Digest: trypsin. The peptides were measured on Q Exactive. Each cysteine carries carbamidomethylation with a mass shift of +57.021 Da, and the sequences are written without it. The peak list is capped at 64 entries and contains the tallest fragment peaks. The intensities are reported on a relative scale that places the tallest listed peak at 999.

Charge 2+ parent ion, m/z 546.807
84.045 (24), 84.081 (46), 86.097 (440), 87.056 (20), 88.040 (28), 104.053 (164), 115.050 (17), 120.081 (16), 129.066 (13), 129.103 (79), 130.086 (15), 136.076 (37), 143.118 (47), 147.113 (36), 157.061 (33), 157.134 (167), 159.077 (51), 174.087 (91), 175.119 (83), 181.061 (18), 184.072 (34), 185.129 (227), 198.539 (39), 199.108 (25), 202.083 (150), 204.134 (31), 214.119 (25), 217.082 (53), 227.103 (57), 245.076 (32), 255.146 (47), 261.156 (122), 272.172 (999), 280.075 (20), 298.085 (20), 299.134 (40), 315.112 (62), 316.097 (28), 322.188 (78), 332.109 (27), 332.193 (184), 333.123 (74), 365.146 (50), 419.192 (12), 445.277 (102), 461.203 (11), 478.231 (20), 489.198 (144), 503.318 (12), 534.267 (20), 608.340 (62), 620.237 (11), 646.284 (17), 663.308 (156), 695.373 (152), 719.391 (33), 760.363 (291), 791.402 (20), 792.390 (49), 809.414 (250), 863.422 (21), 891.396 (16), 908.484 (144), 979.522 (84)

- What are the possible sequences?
  LAVNSYIAGGK
Match probability: 0.99

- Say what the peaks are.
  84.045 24 ?
84.081 46 K-NH3 immonium
86.097 440 L/I immonium
87.056 20 N immonium
88.040 28 ?
104.053 164 ?
115.050 17 ?
120.081 16 ?
129.066 13 ?
129.103 79 y1-H2O+
130.086 15 y1-NH3+
136.076 37 Y immonium
143.118 47 ?
147.113 36 y1+
157.061 33 ?
157.134 167 a2+
159.077 51 ?
174.087 91 ?
175.119 83 ?
181.061 18 ?
184.072 34 ?
185.129 227 b2+
198.539 39 ?
199.108 25 ?
202.083 150 ?
204.134 31 y2+
214.119 25 ?
217.082 53 ?
227.103 57 ?
245.076 32 ?
255.146 47 ?
261.156 122 y3+
272.172 999 ?
280.075 20 ?
298.085 20 ?
299.134 40 ?
315.112 62 ?
316.097 28 ?
322.188 78 ?
332.109 27 ?
332.193 184 y4+
333.123 74 ?
365.146 50 internal-NSY
419.192 12 ?
445.277 102 y5+
461.203 11 ?
478.231 20 internal-NSYI
489.198 144 ?
503.318 12 ?
534.267 20 ?
608.340 62 y6+
620.237 11 ?
646.284 17 ?
663.308 156 ?
695.373 152 y7+
719.391 33 ?
760.363 291 ?
791.402 20 y8-H2O+
792.390 49 y8-NH3+
809.414 250 y8+
863.422 21 ?
891.396 16 ?
908.484 144 y9+
979.522 84 y10+
Probably mixed in: NSMPEFDPR (2+), giving 175.119 = y1+; 202.083 = b2+; 272.172 = y2+; 333.123 = b3+; 534.267 = y4+; 663.308 = y5+; 760.363 = y6+